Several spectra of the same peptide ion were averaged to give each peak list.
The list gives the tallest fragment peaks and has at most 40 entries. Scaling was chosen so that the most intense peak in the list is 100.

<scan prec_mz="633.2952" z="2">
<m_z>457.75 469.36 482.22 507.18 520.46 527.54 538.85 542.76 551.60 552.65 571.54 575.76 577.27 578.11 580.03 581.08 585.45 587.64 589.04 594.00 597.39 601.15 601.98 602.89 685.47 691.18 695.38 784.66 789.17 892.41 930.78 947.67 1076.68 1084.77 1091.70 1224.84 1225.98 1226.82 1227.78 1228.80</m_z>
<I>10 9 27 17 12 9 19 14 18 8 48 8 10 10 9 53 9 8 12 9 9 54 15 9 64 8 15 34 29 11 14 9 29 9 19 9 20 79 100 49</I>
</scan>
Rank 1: (ac)-M(ox)EYVNPEGLR
Conf.: 99%
Could also be: none close
Elemental formula: C54H84N14O19S; Monoisotopic mass: 1264.5758 Da; Backbone bonds with an ion: 6 of 9
Fragment ions:
571.54 → y(5)
685.47 → y(6)
784.66 → y(7)
947.67 → y(8)
1076.68 → y(9)
538.85 → y(9)++
482.22 → b(3)
581.08 → b(4)
695.38 → b(5)
1091.70 → b(9)

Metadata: The origin of the sample is Arabidopsis thaliana. The experiment used CID for fragmentation. Fragment m/z values are accurate only to about 0.5.